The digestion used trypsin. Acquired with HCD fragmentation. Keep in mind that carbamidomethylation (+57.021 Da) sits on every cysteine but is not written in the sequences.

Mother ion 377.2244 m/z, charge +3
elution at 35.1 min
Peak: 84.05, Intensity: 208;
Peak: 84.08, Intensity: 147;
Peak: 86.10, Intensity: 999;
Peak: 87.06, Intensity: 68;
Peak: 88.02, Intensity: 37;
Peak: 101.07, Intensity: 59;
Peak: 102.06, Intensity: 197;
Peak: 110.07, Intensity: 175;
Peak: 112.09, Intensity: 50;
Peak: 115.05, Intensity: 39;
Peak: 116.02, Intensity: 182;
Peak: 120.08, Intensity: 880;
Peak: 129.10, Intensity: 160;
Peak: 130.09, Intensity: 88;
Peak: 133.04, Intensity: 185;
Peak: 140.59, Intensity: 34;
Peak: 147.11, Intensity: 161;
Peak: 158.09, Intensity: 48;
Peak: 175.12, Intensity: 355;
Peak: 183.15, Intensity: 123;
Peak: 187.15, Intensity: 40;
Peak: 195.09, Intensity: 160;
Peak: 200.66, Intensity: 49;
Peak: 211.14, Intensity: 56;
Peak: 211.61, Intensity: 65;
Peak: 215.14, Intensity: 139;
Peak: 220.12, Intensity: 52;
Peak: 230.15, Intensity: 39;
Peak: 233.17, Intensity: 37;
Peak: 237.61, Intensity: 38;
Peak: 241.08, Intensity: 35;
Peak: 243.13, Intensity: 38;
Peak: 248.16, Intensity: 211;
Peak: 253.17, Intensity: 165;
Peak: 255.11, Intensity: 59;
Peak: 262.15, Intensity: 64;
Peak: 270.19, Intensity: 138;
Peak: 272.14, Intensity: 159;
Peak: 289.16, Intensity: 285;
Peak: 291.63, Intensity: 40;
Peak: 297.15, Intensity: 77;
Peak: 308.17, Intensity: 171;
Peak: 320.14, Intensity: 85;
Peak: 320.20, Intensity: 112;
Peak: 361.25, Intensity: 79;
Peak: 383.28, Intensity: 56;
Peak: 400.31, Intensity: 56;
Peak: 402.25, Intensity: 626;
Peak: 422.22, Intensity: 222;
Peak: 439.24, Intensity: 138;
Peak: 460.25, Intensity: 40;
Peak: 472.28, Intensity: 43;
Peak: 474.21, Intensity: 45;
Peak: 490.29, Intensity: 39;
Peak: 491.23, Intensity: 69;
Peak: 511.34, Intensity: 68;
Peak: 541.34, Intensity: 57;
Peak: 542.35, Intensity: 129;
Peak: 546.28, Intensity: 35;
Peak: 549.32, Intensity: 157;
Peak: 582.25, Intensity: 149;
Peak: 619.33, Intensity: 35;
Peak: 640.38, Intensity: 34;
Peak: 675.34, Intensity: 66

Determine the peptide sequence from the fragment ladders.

The neutral mass of the precursor (m/z 377.2244, 3+) is 1128.651 Da.

y series | from C-terminus | start H2O + H+ (19.018):
y1 147.11: +128.09 = K
y2 248.16: +101.05 = T
y3 361.25: +113.09 = L/I
y4 490.29: +129.04 = E
y5 619.33: +129.04 = E
Whole peptide (MH+) minus the last y ion: 510.33 = a gap, not read here

b ions in order from the N-terminus, measured from a proton (1.007):
b2 270.19: +269.18 = a mass that would fit L/I + R
b3 383.28: +113.09 = L/I
b4 511.34: +128.06 = Q
b5 640.38: +129.04 = E

That gives {269.18}LQEELTK; these steps do not settle the rest. Leu and Ile weigh the same, so both are written L.

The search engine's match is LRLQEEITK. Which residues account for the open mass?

Gap 269.18 -> LR (269.185)
Its calculated mass is 1128.650 Da, and the precursor gives 1128.651.

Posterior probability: 99%
Annotation:
86.10	imm(L/I)
248.16	y2
84.05	imm(E-H2O)
102.06	imm(E)
253.17	b2-NH3
147.11	y1
129.10	y1-H2O
84.08	imm(K-NH3)
270.19	b2
130.09	y1-NH3
361.25	y3
511.34	b4
101.07	imm(Q)
383.28	b3
112.09	imm(R-NH3)
472.28	y4-H2O
230.15	y2-H2O
490.29	y4
619.33	y5
640.38	b5
Probable co-eluting peptide: HGINCFINR, charge 3, m/z 377.52; its peaks: y1 175.12, b2 195.09, y2 289.16, b3 308.17, y3 402.25, b4 422.22, y4 549.32, b5 582.25